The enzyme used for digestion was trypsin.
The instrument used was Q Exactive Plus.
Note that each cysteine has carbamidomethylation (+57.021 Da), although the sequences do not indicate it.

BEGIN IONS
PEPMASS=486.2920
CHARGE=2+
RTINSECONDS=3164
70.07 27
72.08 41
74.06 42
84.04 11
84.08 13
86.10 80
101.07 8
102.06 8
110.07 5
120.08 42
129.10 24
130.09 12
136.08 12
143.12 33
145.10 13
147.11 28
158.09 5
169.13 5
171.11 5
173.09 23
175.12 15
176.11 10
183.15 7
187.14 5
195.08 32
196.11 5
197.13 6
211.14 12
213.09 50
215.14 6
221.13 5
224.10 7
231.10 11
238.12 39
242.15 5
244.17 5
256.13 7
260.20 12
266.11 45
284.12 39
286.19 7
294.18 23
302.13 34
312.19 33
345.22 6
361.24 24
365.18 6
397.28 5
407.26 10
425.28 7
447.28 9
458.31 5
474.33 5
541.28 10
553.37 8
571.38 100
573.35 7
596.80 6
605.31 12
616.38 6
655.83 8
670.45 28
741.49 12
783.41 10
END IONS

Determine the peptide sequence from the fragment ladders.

With a charge of 2+, the precursor at m/z 486.2920 amounts to 970.569 Da as a neutral molecule.

y ladder, starting at 19.018 for water plus a proton, read from the C-terminus:
y1 147.11: +128.09 = K
y2 260.20: +113.09 = L/I
y3 361.24: +101.04 = T
y4 474.33: +113.09 = L/I
y5 571.38: +97.05 = P
y6 670.45: +99.07 = V
y7 741.49: +71.04 = A
Step from the last y ion to MH+: 230.09 = possibly E + T (order not shown)

b-ion series, N-terminus onward, starting at 1.007 (a proton):
b2 231.10: +230.09 = possibly E + T, or M + V (order not shown)
b3 302.13: +71.03 = A

Putting the steps together: (230.09 Da)AVPLTLK. This is not a full sequence. Leu and Ile weigh the same, so both are written L.

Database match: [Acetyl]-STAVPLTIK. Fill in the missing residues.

230.09: [Acetyl]-ST, 230.090 by calculation
Peptide mass: 970.570 Da (calculated).

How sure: secure, 99%
Annotation: 70.07 immonium P, 72.08 immonium V, 74.06 immonium T, 84.08 immonium K-NH3, 86.10 immonium L/I, 102.06 a1, 129.10 y1-H2O, 130.09 y1-NH3, 143.12 AV-CO internal, 145.10 TA-CO internal, 147.11 y1, 169.13 VP-CO internal, 171.11 AV internal, 173.09 TA internal, 183.15 PL-CO internal, 187.14 LT-CO internal, 197.13 VP internal, 211.14 PL internal, 213.09 b2-H2O, 215.14 LT internal, 231.10 b2, 260.20 y2, 284.12 b3-H2O, 286.19 y5^2, 294.18 PLT-H2O internal, 302.13 b3, 312.19 PLT internal, 361.24 y3, 425.28 PLTI internal, 474.33 y4, 553.37 y5-H2O, 571.38 y5, 670.45 y6, 741.49 y7